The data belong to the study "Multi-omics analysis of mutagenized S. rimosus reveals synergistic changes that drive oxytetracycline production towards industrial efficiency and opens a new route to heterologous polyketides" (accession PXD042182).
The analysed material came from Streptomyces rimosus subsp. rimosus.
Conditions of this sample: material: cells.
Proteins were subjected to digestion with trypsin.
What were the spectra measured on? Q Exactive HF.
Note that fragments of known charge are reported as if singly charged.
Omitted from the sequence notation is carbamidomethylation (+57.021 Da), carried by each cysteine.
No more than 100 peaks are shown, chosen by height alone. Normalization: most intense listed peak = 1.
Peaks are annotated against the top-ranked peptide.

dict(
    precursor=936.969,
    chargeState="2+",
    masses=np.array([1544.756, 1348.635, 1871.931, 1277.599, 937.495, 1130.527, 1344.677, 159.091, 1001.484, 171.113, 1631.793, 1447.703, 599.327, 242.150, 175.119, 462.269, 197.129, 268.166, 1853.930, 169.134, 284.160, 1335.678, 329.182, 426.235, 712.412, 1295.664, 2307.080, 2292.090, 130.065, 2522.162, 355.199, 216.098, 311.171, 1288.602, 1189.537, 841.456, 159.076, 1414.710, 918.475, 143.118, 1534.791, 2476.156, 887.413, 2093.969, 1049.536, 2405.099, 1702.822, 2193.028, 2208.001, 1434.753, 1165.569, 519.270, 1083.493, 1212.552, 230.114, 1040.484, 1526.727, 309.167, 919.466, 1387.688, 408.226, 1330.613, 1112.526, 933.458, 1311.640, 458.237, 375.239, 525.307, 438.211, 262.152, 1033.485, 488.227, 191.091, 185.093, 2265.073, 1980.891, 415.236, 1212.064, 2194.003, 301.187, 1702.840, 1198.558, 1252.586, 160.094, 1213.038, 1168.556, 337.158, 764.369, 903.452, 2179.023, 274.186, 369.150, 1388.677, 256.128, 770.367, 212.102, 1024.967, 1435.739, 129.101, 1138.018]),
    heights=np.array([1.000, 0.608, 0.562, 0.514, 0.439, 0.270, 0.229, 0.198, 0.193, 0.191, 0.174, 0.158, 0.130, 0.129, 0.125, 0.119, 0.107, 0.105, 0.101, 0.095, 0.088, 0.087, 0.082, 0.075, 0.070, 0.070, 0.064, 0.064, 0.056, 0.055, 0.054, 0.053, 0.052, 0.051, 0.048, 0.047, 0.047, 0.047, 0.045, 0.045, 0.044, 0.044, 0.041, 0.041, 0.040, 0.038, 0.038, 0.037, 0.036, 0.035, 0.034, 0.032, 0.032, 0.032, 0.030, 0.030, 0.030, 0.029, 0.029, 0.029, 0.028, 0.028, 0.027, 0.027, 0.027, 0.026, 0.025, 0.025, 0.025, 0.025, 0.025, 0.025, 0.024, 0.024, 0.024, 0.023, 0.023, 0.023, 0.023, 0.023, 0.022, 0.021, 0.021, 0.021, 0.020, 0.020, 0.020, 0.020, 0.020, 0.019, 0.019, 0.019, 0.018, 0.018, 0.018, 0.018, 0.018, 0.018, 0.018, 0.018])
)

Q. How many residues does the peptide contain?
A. Its length is 17 residues.

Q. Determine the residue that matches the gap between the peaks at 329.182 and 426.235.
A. Difference 97.053, in line with proline (P) (residue mass 97.053).

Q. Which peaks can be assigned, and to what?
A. 175.119 y(1) +R, 274.186 y(2) +V, 375.239 y(3) +T, 462.269 y(4) +S, 599.327 y(5) +H, 712.412 y(6) +L, 841.456 y(7) +E, 1001.484 y(8) +C, 1130.527 y(9) +E, 1277.599 y(10) +F, 1348.635 y(11) +A, 1447.703 y(12) +V, 1544.756 y(13) +P, 1631.793 y(14) +S, 1702.822 y(15) +A, 171.113 b(2) +VA, 242.150 b(3) +A, 329.182 b(4) +S, 426.235 b(5) +P, 525.307 b(6) +V, 1112.526 y(9)-H2O, 1330.613 y(11)-H2O, 764.369 y(13)-NH3++, 311.171 b(4)-H2O, 408.226 b(5)-H2O, 143.118 a(2), 301.187 a(4), 159.076 int(AS), 169.134 int(PV-CO), 185.093 int(SP), 197.129 int(PV), 212.102 int(AAS-H2O), 230.114 int(AAS), 256.128 int(ASP), 268.166 int(PVA), 284.160 int(SPV), 355.199 int(ASPV), 415.236 int(PVAF)

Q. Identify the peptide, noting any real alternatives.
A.
#1 VAASPVAFECELHSTVR 99%

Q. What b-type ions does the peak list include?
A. b2, b3, b4, b5 and b6.

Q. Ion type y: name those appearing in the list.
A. y1, y2, y3, y4, y5, y6, y7, y8, y9, y10, y11, y12, y13, y14 and y15.

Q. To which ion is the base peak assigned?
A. Assignment for m/z 1544.756: y(13), i.e. the last 13 residues (PVAFECELHSTVR), charge 1+.

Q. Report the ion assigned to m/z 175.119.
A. m/z 175.119 is due to y(1), that is, the last residue (R), charge 1+.